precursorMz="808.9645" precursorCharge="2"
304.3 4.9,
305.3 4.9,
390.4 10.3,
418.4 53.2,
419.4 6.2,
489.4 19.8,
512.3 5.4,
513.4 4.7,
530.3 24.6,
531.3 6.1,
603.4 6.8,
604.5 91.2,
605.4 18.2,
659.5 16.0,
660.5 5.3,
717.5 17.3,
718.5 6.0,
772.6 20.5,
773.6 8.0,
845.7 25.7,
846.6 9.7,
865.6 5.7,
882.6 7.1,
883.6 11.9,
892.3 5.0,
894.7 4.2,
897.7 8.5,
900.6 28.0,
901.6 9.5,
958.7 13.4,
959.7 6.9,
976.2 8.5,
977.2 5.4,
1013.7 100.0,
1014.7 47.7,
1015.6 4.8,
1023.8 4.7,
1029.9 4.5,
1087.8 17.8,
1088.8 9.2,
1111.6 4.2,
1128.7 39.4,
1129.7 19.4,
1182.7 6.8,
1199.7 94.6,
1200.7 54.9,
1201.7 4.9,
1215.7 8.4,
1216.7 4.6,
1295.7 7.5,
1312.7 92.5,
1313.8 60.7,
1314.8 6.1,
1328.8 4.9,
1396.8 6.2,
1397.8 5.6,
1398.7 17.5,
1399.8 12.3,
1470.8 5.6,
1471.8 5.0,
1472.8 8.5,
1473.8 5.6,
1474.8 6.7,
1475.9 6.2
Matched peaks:
* 390.4 = a(1)
* 418.4 = b(1)
* 419.4 = b(1) iso1
* 489.4 = b(2)
* 512.3 = y(4)-H2O
* 530.3 = y(4)
* 531.3 = y(4) iso1
* 604.5 = b(3)
* 605.4 = b(3) iso1
* 659.5 = y(5)
* 660.5 = y(5) iso1
* 717.5 = b(4)
* 718.5 = b(4) iso1
* 772.6 = y(6)
* 773.6 = y(6) iso1
* 845.7 = b(5)
* 846.6 = b(5) iso1
* 882.6 = y(7)-H2O
* 883.6 = y(7)-NH3
* 900.6 = y(7)
* 901.6 = y(7) iso1
* 958.7 = b(6)
* 959.7 = b(6) iso1
* 1013.7 = y(8)
* 1014.7 = y(8) iso1
* 1087.8 = b(7)
* 1088.8 = b(7) iso1
* 1111.6 = y(9)-NH3
* 1128.7 = y(9)
* 1129.7 = y(9) iso1
* 1182.7 = y(10)-NH3
* 1199.7 = y(10)
* 1200.7 = y(10) iso1
* 1215.7 = b(8)
* 1216.7 = b(8) iso1
* 1328.8 = b(9)
Candidate peptides:
* [iTRAQ8plex]-LADIQIEQLNR - 99%
Elemental formula: C63[13C]7H121N20[15N]O22; Precursor error: -3.4 ppm; Explained intensity: 72%; Backbone bonds with an ion: 9 of 10; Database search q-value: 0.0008; Stretches of unproven order: N10-R11

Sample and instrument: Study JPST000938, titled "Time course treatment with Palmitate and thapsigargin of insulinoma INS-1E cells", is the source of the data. The sample analysed here came from Rattus rattus. The peptides come from proteins digested with trypsin. MS/MS on LTQ Orbitrap Velos, fragmentation by CID. Low-resolution MS/MS; allow 0.5 m/z on fragment masses.